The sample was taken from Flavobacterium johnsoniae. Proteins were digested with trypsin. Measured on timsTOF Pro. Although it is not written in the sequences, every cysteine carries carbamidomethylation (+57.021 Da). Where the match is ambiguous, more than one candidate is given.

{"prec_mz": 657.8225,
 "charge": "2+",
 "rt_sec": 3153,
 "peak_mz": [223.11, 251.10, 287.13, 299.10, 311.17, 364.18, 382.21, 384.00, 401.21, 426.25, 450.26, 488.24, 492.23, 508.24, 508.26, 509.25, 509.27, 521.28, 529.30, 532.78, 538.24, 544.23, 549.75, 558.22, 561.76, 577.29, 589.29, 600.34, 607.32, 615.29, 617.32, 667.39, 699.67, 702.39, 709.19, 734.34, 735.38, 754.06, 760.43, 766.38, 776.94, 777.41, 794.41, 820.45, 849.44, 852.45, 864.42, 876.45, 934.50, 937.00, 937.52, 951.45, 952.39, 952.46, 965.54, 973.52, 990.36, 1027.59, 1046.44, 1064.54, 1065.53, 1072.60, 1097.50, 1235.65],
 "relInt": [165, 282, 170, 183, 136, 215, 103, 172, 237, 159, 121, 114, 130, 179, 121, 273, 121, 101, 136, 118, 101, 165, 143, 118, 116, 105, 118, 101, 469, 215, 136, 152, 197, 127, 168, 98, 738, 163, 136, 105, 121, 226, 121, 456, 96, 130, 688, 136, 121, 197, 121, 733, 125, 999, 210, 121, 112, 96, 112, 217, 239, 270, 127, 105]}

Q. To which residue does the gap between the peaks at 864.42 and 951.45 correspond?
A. A residue mass of 87.03, that of serine (S), matches the observed gap of 87.03.

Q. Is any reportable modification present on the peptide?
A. The answer is no.

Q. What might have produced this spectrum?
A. SYISEQVDFAR
ID confidence: 99%
Other contenders: none in contention

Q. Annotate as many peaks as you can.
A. 508.26 [y4], 607.32 [y5], 735.38 [y6], 864.42 [y7], 951.45 [y8], 1064.54 [y9], 532.78 [y9++], 251.10 [b2], 364.18 [b3], 223.11 [a2]

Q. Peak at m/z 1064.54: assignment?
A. m/z 1064.54: y9, the last 9 residues (ISEQVDFAR), charge 1+.

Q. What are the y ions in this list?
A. y4, y5, y6, y7, y8 and y9.

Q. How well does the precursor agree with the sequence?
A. The deviation from the calculated m/z of 657.8199 is +4.0 ppm.

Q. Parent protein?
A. DNA polymerase I (polA, A5FJH6), residues 821 to 831.